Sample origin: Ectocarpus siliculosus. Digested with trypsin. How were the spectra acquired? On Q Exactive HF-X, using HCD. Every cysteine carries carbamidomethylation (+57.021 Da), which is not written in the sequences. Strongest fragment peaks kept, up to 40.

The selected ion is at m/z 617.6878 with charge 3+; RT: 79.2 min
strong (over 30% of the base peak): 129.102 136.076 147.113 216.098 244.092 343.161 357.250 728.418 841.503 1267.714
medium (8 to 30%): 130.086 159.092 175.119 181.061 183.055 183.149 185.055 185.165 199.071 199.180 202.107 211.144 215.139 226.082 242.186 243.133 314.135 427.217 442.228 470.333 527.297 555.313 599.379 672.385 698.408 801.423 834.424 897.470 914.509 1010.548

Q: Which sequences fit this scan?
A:
  NEVIKPSEILEELPIK (prob. 99%)

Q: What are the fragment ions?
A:
147.113	y(1)
357.250	y(3)
470.333	y(4)
599.379	y(5)
728.418	y(6)
841.503	y(7)
1267.714	y(11)
698.408	y(12)^2
244.092	b(2)
343.161	b(3)
897.470	b(8)
1010.548	b(9)
129.102	y(1)-H2O
130.086	y(1)-NH3
242.186	y(2)-H2O
226.082	b(2)-H2O
216.098	a(2)
183.149	int(LP-CO)
211.144	int(LP)
215.139	int(EI-CO)
243.133	int(EI)
314.135	int(PSE)
427.217	int(PSEI)
442.228	int(KPSE)